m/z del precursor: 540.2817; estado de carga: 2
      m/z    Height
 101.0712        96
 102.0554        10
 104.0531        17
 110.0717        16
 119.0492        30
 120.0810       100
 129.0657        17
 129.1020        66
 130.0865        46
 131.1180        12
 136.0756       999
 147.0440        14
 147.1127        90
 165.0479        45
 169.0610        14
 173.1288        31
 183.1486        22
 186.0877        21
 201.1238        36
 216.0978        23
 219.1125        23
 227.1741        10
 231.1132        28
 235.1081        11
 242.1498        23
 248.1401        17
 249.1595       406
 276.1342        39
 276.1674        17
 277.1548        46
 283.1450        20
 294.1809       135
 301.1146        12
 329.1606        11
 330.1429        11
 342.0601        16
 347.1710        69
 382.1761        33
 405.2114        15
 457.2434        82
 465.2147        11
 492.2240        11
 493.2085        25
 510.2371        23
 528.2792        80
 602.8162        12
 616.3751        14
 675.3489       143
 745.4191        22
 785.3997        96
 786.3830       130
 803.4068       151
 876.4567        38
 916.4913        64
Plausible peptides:
* YLQFAYFK, probability 99%
Calculated mass: 1078.5488 Da; Protein match: Cartilage associated protein (crtap, Q6NWL3); Position in protein: 146-153; Measured neutral mass: 1078.549 Da; Residues the ladder does not order: none
Assignments:
101.0712,immonium Q
120.0810,immonium F
129.1020,y1-H2O+
130.0865,y1-NH3+
136.0756,immonium Y
147.1127,y1+
219.1125,int(FA)
235.1081,int(AY)
242.1498,int(LQ)
248.1401,int(QF-CO)
249.1595,a2+
276.1342,int(QF)
277.1548,b2+
294.1809,y2+
347.1710,int(QFA)
382.1761,int(FAY)
405.2114,b3+
457.2434,y3+
510.2371,int(QFAY)
528.2792,y4+
675.3489,y5+
786.3830,b6+
803.4068,y6+
916.4913,y7+

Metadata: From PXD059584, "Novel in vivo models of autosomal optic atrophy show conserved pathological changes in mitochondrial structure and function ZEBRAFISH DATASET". The sample was taken from Danio rerio. The sample: material: larval heads. The digest was prepared with trypsin. The instrument in this experiment was Q Exactive. These are deconvoluted peaks, so an ion of higher charge, the precursor included, can appear at its 1+ m/z.